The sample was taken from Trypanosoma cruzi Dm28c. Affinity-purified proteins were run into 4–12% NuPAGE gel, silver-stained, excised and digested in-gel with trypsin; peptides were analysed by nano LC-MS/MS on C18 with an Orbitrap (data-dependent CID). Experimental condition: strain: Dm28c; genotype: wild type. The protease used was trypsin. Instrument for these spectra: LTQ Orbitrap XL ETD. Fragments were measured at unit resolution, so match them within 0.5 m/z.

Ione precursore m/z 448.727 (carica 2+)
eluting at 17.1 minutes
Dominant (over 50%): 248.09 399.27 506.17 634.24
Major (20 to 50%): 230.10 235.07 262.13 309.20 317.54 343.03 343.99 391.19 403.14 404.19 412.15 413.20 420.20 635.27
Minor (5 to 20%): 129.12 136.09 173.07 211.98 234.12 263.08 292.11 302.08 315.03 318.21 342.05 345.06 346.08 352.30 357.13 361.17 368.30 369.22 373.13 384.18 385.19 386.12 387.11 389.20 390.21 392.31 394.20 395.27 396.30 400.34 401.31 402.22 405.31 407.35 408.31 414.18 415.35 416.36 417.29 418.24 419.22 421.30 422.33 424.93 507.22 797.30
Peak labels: y5+ = 634.24 | y4+ = 506.17 | y6++ = 399.27 | a2+ = 235.07 | y3+ or b3+ = 391.19 | y2+ = 262.13 | y4+ M+1 = 507.22 | b2+ = 263.08 | immonium Y = 136.09 | y6+ = 797.30 | y3-H2O+ or b3-H2O+ = 373.13
Rank 1: VYKDESR, 99%
Chemical formula: C38H61N11O14 | Calculated monoisotopic mass: 895.4399 Da | Share of listed intensity explained: 33% | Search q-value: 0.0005 | Neutral mass: 895.439 Da